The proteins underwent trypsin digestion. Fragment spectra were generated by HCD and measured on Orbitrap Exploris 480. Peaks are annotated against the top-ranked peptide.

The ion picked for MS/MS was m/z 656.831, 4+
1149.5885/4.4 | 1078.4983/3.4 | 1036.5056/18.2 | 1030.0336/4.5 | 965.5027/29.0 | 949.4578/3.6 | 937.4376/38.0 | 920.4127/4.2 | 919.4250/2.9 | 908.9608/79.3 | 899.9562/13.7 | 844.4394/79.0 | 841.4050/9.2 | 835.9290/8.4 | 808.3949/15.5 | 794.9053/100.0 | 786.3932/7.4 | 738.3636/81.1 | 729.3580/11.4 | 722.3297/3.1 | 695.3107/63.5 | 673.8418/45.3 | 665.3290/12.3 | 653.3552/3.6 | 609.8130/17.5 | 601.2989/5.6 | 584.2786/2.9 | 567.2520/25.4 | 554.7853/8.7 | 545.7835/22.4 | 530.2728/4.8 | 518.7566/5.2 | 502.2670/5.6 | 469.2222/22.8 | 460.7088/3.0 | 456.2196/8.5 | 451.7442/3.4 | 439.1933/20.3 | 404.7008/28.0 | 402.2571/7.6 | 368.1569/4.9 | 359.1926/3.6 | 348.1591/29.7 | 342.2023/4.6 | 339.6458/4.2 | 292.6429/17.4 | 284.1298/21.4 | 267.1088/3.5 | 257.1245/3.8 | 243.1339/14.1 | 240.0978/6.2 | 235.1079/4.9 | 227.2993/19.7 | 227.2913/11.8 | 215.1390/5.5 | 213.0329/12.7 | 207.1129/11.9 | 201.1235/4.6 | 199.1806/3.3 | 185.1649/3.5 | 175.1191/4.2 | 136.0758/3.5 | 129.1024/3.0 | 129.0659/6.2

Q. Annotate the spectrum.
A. 175.1191 = y1, 201.1235 = int(SL), 215.1390 = int(LE-28), 243.1339 = int(LE), 257.1245 = int(QQ), 267.1088 = b2, 284.1298 = b5^2+, 339.6458 = b6-17^2+, 342.2023 = int(LEV), 348.1591 = b6^2+, 359.1926 = int(TSLG), 368.1569 = b3, 402.2571 = y3, 404.7008 = b7^2+, 439.1933 = b4, 451.7442 = y8^2+, 460.7088 = b8-17^2+, 469.2222 = b8^2+, 502.2670 = y9^2+, 518.7566 = b9^2+, 530.2728 = y14^3+, 545.7835 = y10^2+, 567.2520 = b5, 601.2989 = y11-17^2+, 609.8130 = y11^2+, 665.3290 = y12-17^2+, 673.8418 = y12^2+, 695.3107 = b6, 729.3580 = y13-18^2+, 738.3636 = y13^2+, 786.3932 = y14-17^2+, 794.9053 = y14^2+, 808.3949 = b7, 835.9290 = y15-17^2+, 844.4394 = y15^2+, 899.9562 = y16-18^2+, 908.9608 = y16^2+, 919.4250 = b8-18, 920.4127 = b8-17, 937.4376 = b8, 965.5027 = y17^2+, 1036.5056 = b9, 1149.5885 = b10

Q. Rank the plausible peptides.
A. HETAQQLEVLEQQSTSLGQDARR - 0.99